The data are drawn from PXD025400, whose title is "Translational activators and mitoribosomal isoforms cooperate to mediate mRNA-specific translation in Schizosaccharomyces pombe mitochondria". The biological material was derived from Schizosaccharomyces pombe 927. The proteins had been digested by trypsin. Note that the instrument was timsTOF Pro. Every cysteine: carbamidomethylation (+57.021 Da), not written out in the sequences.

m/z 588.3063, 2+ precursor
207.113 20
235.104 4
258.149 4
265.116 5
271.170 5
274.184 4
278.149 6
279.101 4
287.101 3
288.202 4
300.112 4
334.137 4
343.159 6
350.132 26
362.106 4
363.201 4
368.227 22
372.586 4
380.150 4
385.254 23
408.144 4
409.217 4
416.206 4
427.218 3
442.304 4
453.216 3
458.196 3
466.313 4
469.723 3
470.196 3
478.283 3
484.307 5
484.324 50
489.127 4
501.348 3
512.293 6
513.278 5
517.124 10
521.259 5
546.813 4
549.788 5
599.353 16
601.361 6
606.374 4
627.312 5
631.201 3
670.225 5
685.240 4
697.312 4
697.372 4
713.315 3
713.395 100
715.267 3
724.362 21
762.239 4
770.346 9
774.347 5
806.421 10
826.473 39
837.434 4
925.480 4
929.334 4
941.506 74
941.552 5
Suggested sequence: SFDINDVPIR
Assignment confidence: 99%
Also possible: none found
PTMs: none | Chemical formula: C52H82N14O17 | Theoretical neutral mass: 1174.5982 Da | Precursor mass error: -0.2 ppm | Matched intensity: 61% | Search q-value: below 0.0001 | Measured neutral mass: 1174.598 Da
Fragment matches: 207.113 [a2], 235.104 [b2], 288.202 [y2], 343.159 [DIN internal], 350.132 [b3], 368.227 [y3-NH3], 385.254 [y3], 466.313 [y4-H2O], 484.324 [y4], 599.353 [y5], 713.395 [y6], 826.473 [y7], 941.506 [y8]